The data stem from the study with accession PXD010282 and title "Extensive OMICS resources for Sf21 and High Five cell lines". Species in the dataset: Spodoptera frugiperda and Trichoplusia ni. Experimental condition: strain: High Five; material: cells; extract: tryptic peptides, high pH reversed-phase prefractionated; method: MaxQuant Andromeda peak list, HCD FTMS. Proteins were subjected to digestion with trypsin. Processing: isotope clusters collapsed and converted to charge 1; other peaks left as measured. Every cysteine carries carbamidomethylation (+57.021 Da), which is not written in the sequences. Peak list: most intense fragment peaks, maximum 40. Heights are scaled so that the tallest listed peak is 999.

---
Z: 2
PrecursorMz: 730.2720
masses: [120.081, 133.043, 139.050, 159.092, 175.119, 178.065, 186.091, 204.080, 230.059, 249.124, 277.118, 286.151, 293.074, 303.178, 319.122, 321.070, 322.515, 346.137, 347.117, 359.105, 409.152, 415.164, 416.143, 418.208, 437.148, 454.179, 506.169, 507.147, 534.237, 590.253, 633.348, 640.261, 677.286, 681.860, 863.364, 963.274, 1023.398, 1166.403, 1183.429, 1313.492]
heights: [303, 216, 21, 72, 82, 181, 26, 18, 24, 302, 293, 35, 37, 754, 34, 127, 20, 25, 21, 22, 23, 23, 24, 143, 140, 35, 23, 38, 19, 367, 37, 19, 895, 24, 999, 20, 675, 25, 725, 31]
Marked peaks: 175.12 y1; 303.18 y2; 418.21 y3; 590.25 y5; 677.29 y6; 863.36 y7; 1023.40 y8; 1183.43 y9; 277.12 b2; 437.15 b3; 286.15 y2-NH3; 1166.40 y9-NH3; 249.12 a2; 409.15 a3; 293.07 internal-CC-CO; 319.12 internal-CW-CO; 321.07 internal-CC; 347.12 internal-CW; 416.14 internal-GDDQ; 507.15 internal-CCW; 120.08 immonium F; 133.04 immonium C(cam); 159.09 immonium W
Proposed sequence: FECCWSGDDQR (prob. 99%)
PTMs: only the fixed ones
Calculated mass: 1458.5292 Da
Precursor mass error: +0.1 ppm
Bond coverage: 8 of 10
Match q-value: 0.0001
Observed mass: 1458.529 Da
Stretches of unproven order: F1-E2, G7-D8